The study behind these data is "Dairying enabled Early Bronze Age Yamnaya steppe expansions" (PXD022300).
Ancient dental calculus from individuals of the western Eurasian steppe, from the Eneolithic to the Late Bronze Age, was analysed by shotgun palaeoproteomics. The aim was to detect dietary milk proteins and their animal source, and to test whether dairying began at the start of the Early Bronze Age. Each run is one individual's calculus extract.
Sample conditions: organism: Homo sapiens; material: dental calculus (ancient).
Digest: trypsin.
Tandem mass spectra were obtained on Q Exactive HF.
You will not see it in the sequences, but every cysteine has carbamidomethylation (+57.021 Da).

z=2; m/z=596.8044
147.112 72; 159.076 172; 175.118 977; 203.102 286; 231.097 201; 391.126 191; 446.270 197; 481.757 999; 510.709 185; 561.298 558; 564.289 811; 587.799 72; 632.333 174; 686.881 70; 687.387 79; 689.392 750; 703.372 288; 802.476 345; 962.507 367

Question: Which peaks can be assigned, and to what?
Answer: 175.118 [y1], 203.102 [a2], 231.097 [b2], 391.126 [b3], 446.270 [y4], 481.757 [y8^2+], 561.298 [y5], 587.799 [prec-H2O^2+], 689.392 [y6], 802.476 [y7], 962.507 [y8]

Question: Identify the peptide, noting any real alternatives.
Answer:
1) TECLKDTVAR [almost certain]

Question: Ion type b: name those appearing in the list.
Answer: b2 and b3.